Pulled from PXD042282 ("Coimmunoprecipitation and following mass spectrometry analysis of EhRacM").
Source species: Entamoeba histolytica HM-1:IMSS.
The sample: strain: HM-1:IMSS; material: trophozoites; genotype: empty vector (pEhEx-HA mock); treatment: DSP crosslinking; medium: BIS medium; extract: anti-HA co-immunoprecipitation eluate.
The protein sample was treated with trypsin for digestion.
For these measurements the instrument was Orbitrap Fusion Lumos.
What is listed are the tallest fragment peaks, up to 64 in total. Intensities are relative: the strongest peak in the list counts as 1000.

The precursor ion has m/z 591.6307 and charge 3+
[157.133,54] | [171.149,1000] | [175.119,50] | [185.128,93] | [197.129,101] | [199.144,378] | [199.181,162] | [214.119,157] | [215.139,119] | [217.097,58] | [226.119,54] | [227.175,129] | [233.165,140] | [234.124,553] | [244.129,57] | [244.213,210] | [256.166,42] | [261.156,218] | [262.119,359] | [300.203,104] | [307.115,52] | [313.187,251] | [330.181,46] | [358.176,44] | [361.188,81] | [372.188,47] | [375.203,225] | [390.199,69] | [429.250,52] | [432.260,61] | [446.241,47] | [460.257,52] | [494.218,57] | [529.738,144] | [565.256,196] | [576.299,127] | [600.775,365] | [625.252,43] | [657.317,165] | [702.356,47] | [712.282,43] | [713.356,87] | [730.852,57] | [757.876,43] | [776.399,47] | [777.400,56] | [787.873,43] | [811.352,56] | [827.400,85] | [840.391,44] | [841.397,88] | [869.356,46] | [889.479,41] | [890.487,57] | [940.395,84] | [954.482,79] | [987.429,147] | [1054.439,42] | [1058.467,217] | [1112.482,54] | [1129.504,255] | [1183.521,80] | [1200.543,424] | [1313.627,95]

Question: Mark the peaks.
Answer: 261.156 y(2) +NK, 390.199 y(3) +E, 576.299 y(5) +SV, 713.356 y(6) +H, 827.400 y(7) +N, 987.429 y(8) +C(cam), 494.218 y(8)++, 1058.467 y(9) +A, 529.738 y(9)++, 1129.504 y(10) +A, 565.256 y(10)++, 1200.543 y(11) +A, 600.775 y(11)++, 1313.627 y(12) +I, 657.317 y(12)++, 730.852 y(13)++ +F, 787.873 y(14)++ +N, 199.144 b(2) +VV, 313.187 b(3) +N, 460.257 b(4) +F, 244.129 y(2)-NH3, 372.188 y(3)-H2O, 1112.482 y(10)-NH3, 1183.521 y(11)-NH3, 171.149 a(2), 432.260 a(4), 157.133 internal IA-CO, 185.128 internal IA, 214.119 internal VN, 234.124 internal NF-CO, 256.166 internal IAA, 262.119 internal NF, 361.188 internal VNF, 375.203 internal NFI, 446.241 internal NFIA

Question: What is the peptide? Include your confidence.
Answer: VVNFIAAAC(cam)NHSVENK
Confidence: 0.99

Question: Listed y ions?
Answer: y2, y3, y5, y6, y7, y8, y9, y10, y11, y12, y13 and y14.

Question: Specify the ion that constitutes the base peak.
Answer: m/z 171.149: a(2), the first 2 residues (VV), charge 1+, minus CO.